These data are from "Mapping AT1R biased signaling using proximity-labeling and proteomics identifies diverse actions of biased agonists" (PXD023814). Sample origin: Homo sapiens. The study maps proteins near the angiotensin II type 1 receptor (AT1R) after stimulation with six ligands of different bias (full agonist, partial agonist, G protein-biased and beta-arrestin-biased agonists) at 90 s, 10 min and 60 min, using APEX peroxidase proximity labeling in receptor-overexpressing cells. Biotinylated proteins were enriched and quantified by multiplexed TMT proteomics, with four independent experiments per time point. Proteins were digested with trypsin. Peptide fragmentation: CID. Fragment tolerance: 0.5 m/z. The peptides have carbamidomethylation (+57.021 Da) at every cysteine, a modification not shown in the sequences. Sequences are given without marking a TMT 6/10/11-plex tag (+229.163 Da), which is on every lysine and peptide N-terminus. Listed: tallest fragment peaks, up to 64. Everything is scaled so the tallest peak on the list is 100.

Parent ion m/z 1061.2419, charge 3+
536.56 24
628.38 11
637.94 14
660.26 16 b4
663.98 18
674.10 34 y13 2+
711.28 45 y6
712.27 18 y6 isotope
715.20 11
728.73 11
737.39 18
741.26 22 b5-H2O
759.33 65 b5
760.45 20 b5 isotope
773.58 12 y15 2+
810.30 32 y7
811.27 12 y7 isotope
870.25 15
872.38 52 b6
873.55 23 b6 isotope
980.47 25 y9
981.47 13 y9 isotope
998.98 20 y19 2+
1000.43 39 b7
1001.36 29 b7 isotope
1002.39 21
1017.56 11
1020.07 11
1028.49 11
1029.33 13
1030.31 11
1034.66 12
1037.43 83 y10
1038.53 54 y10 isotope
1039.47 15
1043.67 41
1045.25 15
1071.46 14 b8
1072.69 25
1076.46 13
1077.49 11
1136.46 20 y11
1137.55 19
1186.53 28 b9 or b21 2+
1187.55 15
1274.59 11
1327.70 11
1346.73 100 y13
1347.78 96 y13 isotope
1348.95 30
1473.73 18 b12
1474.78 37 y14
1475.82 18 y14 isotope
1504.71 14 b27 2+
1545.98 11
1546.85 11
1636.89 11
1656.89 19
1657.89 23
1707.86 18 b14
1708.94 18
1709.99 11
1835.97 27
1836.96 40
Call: EVTTVLQADSAEYAQPLVGGIVGTLHQR (0.99)
Formula: C137[13C]4H230N37[15N]O45 | Calculated mass: 3180.6982 Da | Mass error: +1.8 ppm | Intensity explained: 62% | Bonds covered: 16 of 27 | Organism: Homo sapiens | Neutral mass: 3180.704 Da | Order taken from the database: E1-T4, S10-E12, P16-L17, G20-I21, G23-Q27